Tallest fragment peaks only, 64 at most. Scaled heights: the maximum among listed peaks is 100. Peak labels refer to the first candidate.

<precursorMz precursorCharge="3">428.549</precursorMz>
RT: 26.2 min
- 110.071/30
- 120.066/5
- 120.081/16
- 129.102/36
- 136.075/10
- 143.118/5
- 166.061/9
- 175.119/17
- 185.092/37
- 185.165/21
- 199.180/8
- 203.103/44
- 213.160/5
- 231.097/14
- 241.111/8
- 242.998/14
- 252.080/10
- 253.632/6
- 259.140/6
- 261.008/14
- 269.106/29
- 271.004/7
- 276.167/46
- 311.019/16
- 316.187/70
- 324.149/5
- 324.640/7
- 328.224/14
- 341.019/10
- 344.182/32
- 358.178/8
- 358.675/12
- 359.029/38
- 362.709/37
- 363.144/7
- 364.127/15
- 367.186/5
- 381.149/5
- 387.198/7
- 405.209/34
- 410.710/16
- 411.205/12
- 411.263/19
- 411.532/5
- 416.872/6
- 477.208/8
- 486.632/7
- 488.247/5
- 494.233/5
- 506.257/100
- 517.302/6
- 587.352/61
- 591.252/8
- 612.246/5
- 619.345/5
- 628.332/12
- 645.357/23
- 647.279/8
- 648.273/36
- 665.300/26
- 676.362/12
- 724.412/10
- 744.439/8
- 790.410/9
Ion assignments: 175.119 y1; 276.167 y2; 405.209 y3; 506.257 y4; 253.632 y4++; 619.345 y5; 676.362 y6; 790.410 y7; 381.149 b3; 494.233 b4; 665.300 b6; 259.140 y2-NH3; 387.198 y3-H2O; 488.247 y4-H2O; 363.144 b3-H2O; 364.127 b3-NH3; 477.208 b4-NH3; 591.252 b5-NH3; 648.273 b6-NH3; 324.149 b6-H2O++; 324.640 b6-NH3++; 344.182 LTE internal; 110.071 imm. H
Peptide: QDHLNGLTETR
Chance of being right: 99%
Formula: C52H86N18O20; Bond coverage: 8 of 10; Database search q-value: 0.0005; Source protein: Fructose-2,6-bisphosphatase TIGAR (TIGAR, Q9NQ88); Position in protein: 260-270; Species: Homo sapiens; Neutral mass: 1282.625 Da; Stretches of unproven order: Q1-H3

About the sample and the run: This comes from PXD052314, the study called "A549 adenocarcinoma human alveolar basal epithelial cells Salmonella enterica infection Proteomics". Species listed for the study: Escherichia coli and Homo sapiens. Recorded for this sample: strain: A549; material: cells. The spectra come from peptides that were not subjected to protease digestion. Fragment spectra were generated by HCD and measured on Orbitrap Exploris 480.